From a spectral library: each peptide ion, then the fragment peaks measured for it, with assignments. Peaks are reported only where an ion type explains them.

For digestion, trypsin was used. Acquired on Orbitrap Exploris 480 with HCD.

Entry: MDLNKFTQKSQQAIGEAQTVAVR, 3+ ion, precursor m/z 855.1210
104.053/77 [immonium M]
120.082/49 [immonium F]
175.121/89 [y1]
216.099/56 [int(SQ)]
243.147/48 [int(NK)]
247.076/195 [b2]
345.228/47 [y3]
360.161/85 [b3]
444.295/45 [y4]
474.205/93 [b4]
545.345/90 [y5]
585.277/63 [b5-NH3]
602.305/48 [b5]
673.405/125 [y6]
725.365/62 [b12^2]
744.442/206 [y7]
749.371/168 [b6]
752.377/65 [b13-NH3^2]
752.884/75 [b13-NH3^2 13C]
760.886/167 [b13^2]
793.449/65 [y15^2]
817.427/87 [b14^2]
817.929/120 [b14^2 13C]
849.454/195 [p-NH3^3]
857.478/52 [y16^2]
873.481/180 [y8]
907.993/67 [y17^2]
910.457/53 [b16^2]
930.505/999 [y9]
978.478/90 [b8]
981.525/169 [y18^2]
1043.592/409 [y10]
1045.583/104 [y19^2]
1102.595/64 [y20^2]
1106.563/57 [b9]
1114.629/296 [y11]
1242.700/135 [y12]
1457.784/52 [y14]
Certainty: 99%

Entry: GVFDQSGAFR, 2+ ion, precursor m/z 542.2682
101.071/62 [immonium Q]
120.081/999 [immonium F]
129.103/719 [a2]
157.098/168 [b2]
175.120/120 [y1]
219.151/69 [int(VF-CO)]
235.109/88 [int(FD-CO)]
244.096/26 [int(DQ)]
247.146/40 [int(VF)]
263.104/130 [int(FD)]
276.136/33 [int(GAF)]
304.168/46 [b3]
322.189/64 [y2]
324.169/49 [y6-H2O^2]
391.166/43 [int(FDQ)]
450.248/223 [y4]
455.221/25 [y8-H2O^2]
464.223/39 [y8^2]
533.263/28 [p-H2O^2]
537.280/460 [y5]
647.331/43 [y6-H2O]
648.315/139 [y6-NH3]
665.339/486 [y6]
763.338/70 [y7-NH3]
780.368/646 [y7]
927.438/535 [y8]
Certainty: 99%